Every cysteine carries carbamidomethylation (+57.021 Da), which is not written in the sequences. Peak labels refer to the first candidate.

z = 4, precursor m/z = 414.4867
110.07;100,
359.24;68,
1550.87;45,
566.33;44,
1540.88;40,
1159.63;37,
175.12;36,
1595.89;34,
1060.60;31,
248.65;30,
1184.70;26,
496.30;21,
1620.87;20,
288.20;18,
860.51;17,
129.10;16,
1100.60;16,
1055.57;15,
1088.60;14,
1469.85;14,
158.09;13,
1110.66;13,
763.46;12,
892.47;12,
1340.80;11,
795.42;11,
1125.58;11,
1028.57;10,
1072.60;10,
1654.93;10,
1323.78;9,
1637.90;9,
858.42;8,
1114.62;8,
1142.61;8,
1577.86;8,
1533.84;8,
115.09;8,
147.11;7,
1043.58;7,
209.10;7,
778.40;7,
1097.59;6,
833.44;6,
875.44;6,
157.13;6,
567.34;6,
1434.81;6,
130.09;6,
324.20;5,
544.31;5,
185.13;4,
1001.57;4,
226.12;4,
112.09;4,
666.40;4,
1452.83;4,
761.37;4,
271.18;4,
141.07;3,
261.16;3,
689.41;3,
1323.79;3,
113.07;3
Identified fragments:
* 110.07 = immonium H
* 359.24 = y3
* 1540.88 = y14
* 1159.63 = b11
* 175.12 = y1
* 1060.60 = a10
* 248.65 = y4²⁺
* 1184.70 = y11
* 496.30 = y4
* 288.20 = y2
* 860.51 = y8
* 1088.60 = b10
* 1469.85 = y13
* 158.09 = a2
* 763.46 = y7
* 892.47 = b8
* 1340.80 = y12
* 795.42 = b7
* 1654.93 = prec
* 1323.78 = y12-NH3
* 1142.61 = b11-NH3
* 209.10 = internal-AH
* 778.40 = b7-NH3
* 875.44 = b8-NH3
* 157.13 = internal-AL-CO
* 567.34 = y5
* 185.13 = internal-AL
* 112.09 = immonium R-NH3
* 666.40 = y6
* 1452.83 = y13-NH3
* 271.18 = y2-NH3
ID: NAERPARPPVAHALR, probability 99%
Elemental formula: C71H119N27O19
Monoisotopic mass: 1653.9176 Da
Error: +0.1 ppm
Share of listed intensity explained: 62%
Bond coverage: 12 of 14
Precursor neutral mass: 1653.918 Da
Order taken from the database: P5-R7

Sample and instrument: Species listed for the study: Spodoptera frugiperda and Trichoplusia ni. Conditions of this sample: strain: Sf21; material: cells; extract: tryptic peptides, high pH reversed-phase prefractionated; method: MaxQuant Andromeda peak list, HCD FTMS. Protease: trypsin. Peaks come from MaxQuant's processed lists, in which most multiply charged fragments are given as 1+.